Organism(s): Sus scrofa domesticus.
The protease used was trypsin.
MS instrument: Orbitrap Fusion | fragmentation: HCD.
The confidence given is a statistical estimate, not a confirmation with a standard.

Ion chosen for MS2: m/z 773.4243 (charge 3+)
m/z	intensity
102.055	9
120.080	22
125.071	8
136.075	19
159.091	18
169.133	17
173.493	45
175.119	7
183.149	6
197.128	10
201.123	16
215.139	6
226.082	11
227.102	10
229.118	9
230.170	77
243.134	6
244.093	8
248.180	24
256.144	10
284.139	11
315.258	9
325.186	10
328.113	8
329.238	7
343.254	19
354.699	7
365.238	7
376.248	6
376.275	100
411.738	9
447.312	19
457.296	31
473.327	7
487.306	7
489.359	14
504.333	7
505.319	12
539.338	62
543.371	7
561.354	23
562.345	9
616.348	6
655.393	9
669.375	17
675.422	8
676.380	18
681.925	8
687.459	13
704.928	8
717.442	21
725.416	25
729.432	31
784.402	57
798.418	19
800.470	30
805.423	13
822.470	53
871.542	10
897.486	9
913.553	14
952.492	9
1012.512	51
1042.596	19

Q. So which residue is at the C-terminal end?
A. Lysine, K.

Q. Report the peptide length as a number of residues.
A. Length: 17 residues.

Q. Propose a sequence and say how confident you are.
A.
1) [TMT6plex]-LTVADALEPVQFEDGQK[TMT6plex] [99%]

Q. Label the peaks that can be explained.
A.
ion	m/z
imm E	102.055
imm F	120.080
intact tag	230.170
a1	315.258
internal-PVQ	325.186
b1	343.254
y1	376.275
y2-NH3	487.306
y2	504.333
b3	543.371
y3	561.354
y4	676.380
b5	729.432
b6	800.470
y5	805.423
b7	913.553
y6	952.492
b8	1042.596
Likely interfering peptide: [TMT6plex]-INPDDIDLENEPWYK[TMT6plex], charge 3, m/z 773.73; its peaks: b2 457.296, y2 539.338, b4 669.375, y3 725.416, b5 784.402, y4 822.470, b6 897.486, b7 1012.512